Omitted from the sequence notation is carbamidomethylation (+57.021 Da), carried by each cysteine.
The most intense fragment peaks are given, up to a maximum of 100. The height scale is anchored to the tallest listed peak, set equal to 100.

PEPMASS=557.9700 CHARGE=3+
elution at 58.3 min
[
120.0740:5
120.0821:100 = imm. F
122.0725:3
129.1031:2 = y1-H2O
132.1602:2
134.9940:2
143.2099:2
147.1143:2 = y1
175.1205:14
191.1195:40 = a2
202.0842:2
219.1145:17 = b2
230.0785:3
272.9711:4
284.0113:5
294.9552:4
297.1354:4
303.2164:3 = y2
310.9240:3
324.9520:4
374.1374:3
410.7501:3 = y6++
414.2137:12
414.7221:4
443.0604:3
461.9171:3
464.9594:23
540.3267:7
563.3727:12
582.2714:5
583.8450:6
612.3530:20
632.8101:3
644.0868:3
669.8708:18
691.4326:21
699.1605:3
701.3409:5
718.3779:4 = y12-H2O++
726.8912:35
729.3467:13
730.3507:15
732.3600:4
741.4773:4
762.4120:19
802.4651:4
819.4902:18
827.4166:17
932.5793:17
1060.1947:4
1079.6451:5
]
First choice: FANDGSFLELFKRK [90%]
Molecular formula: C78H118N20O21; Explained intensity: 32%; Backbone bonds with an ion: 4 of 13; Source protein: Telomerase RNA component interacting RNase (TRIR, Q9BQ61); Observed mass: 1670.888 Da

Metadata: Source organism: Homo sapiens. Fragmentation | HCD.